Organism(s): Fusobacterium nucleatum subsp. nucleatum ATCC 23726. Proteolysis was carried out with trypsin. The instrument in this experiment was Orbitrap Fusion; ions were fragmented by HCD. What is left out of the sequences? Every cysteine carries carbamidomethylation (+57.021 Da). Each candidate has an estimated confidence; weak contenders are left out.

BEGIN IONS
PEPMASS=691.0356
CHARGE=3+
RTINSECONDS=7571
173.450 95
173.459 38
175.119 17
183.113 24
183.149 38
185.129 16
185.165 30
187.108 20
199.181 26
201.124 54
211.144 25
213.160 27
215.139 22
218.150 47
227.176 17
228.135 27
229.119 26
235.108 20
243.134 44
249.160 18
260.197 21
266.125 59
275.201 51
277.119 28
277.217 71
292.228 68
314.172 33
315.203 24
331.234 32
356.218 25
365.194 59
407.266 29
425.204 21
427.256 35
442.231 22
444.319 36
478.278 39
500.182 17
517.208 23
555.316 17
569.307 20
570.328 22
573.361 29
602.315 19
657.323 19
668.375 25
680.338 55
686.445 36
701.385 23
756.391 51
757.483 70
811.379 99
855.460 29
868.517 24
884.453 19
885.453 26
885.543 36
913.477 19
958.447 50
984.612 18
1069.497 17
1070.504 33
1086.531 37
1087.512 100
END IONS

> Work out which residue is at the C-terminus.
The residue is lysine (K).

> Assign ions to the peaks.
| m/z | ion |
|---|---|
| 218.150 | y2+ +AK |
| 331.234 | y3+ +I |
| 444.319 | y4+ +L |
| 573.361 | y5+ +E |
| 686.445 | y6+ +I |
| 757.483 | y7+ +A |
| 885.543 | y8+ +Q |
| 984.612 | y9+ +V |
| 266.125 | b3+ +GAH |
| 365.194 | b4+ +V |
| 478.278 | b5+ +I |
| 680.338 | b7+ +SD |
| 811.379 | b8+ +M |
| 958.447 | b9+ +F |
| 201.124 | y2-NH3+ |
| 868.517 | y8-NH3+ |
| 314.172 | int AIE |
| 356.218 | int IEL |
| 427.256 | int AIEL |
| 442.231 | int QAIE |

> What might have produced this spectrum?
GAHVISDMFEVQAIELIAK, 0.99

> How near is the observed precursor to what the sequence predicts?
The theoretical value, m/z 691.0346, yields a relative error of +1.5 ppm.

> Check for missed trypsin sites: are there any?
None.